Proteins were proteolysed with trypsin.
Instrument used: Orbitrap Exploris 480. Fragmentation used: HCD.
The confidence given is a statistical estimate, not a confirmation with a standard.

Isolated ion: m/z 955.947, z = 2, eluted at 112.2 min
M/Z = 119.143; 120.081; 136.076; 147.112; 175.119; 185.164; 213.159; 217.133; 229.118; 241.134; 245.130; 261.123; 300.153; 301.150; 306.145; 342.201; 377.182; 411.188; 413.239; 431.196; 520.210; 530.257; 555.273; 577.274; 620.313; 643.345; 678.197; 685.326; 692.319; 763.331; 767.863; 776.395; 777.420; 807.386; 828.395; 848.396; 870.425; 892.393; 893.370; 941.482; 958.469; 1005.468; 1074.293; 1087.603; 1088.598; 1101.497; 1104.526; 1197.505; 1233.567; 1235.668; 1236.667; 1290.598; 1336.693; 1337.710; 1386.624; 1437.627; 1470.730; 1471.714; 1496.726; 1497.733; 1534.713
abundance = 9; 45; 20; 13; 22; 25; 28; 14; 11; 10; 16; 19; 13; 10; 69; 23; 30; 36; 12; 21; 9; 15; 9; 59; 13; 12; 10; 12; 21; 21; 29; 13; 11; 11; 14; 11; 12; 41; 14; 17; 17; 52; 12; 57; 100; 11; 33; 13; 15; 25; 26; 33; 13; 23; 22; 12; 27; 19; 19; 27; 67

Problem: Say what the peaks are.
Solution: y_1 +R (175.12), y_5 (577.27), y_7 +AD (763.33), y_8 +E (892.39), y_9 +I (1005.47), y_10 +V (1104.53), y_11 +E (1233.57), y_12 +G (1290.60), y_14 +PF (1534.71), y_14++ (767.86), b_3 +SAF (306.15), b_4 +A (377.18), internal-EVI (342.20), internal-VIEA (413.24), internal-PFGEV (530.26), internal-PFGEVI (643.35), immonium F (120.08)

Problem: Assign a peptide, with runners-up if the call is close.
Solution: SAFAPFGEVIEADPASM[+15.9949]R - very strong

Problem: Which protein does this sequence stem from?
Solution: Ureidoglycolate lyase (allA, Q1MDA4, Rhizobium johnstonii), residues 17 to 34 (shared; other genes: 2).

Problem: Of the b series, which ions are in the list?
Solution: b3 and b4.

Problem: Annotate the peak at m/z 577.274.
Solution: It is y_5 at m/z 577.274: the last 5 residues (PASMR), charge 1+.